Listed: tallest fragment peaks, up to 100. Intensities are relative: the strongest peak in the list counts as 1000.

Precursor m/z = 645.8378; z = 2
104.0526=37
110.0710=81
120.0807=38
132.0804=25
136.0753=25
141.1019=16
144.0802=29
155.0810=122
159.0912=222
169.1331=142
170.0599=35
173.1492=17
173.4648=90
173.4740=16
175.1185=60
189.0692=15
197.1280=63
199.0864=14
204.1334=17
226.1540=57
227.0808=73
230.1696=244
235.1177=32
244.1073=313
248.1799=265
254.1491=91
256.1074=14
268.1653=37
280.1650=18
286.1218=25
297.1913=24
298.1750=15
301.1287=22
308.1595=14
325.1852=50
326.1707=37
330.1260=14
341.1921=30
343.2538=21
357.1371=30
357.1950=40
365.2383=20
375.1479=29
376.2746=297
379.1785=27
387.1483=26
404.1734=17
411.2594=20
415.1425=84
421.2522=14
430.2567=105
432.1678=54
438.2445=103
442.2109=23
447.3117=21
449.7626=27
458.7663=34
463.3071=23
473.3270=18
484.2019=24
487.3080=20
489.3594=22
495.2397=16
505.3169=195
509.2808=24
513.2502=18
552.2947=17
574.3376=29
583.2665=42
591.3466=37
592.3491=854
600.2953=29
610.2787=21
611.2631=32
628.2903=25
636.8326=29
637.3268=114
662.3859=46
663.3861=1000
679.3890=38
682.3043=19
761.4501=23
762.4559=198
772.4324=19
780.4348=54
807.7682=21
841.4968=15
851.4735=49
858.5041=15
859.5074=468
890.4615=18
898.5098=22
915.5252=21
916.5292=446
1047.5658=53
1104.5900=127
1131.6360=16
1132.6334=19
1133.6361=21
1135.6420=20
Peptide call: WGMGPVASEK[+229.1629] (confidence 0.99)
Molecular formula: C55[13C]4H92N13[15N]O16S | Cleavages seen: 9 of 9 | Measured neutral mass: 1289.661 Da | Residues the ladder does not order: none
What each peak is: 104.0526 [immonium M], 155.0810 [int(GP)], 159.0912 [immonium W], 169.1331 [int(PV-CO)], 189.0692 [int(GM)], 197.1280 [int(PV)], 230.1696 [intact tag], 244.1073 [b2], 254.1491 [int(GPV)], 268.1653 [int(PVA)], 286.1218 [int(MGP)], 325.1852 [int(GPVA)], 357.1371 [b3-H2O], 375.1479 [b3], 376.2746 [y1], 404.1734 [a4], 421.2522 [y6-H2O 2+], 430.2567 [y6 2+], 432.1678 [b4], 449.7626 [y7-H2O 2+], 458.7663 [y7 2+], 487.3080 [y2-H2O], 505.3169 [y2], 574.3376 [y3-H2O], 592.3491 [y3], 600.2953 [a6], 610.2787 [b6-H2O], 628.2903 [b6], 636.8326 [precursor-H2O 2+], 637.3268 [precursor-NH3 2+], 663.3861 [y4], 762.4559 [y5], 841.4968 [y6-H2O], 859.5074 [y6], 898.5098 [y7-H2O], 916.5292 [y7], 1047.5658 [y8], 1104.5900 [y9]

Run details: The sample derives from Thermochaetoides thermophila. Sample conditions: strain: CGMCC 3.17990; material: mycelium; medium: CCM medium; time: 3 days growth; temperature: 30, 50 and 55 °C mixed in one TMT set; fraction: 16. Digestion of the proteins employed trypsin. Acquired on Q Exactive Plus with HCD.